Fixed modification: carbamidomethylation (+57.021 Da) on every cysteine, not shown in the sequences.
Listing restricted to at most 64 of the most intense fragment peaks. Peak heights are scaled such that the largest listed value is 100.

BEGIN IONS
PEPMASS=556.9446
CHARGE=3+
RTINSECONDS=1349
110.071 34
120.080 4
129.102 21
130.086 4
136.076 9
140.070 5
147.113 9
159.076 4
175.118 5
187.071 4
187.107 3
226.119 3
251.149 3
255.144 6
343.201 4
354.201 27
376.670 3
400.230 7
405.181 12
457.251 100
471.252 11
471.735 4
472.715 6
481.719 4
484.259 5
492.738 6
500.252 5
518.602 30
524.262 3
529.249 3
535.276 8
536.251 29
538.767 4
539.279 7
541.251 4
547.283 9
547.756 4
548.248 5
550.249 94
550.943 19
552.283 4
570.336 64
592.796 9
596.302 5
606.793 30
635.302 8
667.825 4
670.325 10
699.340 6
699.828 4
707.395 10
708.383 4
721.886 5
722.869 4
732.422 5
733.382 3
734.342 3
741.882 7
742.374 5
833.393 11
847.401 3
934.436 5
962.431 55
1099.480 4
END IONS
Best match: DAGGRGGVYEHLGGAPR, secure
PTMs: none; Elemental formula: C70H109N25O23; Precursor error: -0.5 ppm; Intensity explained: 70%; Observed mass: 1667.812 Da
Fragment ions: y1 (175.118); y4 (400.230); y5 (457.251); y6 (570.336); y7 (707.395); y7^2 (354.201); y9^2 (500.252); y15^2 (741.882); y16^3 (518.602); b2 (187.071); b8 (670.325); b9 (833.393); b10 (962.431); b10^2 (481.719); b11^2 (550.249); b12^2 (606.793); b13^2 (635.302); y2-NH3 (255.144); b10-H2O^2 (472.715); a2 (159.076); a10 (934.436); parent-H2O^3 (550.943); internal-GAP (226.119); internal-HL (251.149); imm(H) (110.071); imm(Y) (136.076)

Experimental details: Experimental condition: run type: standard. Frag. method: HCD. The peptides are synthetic standards.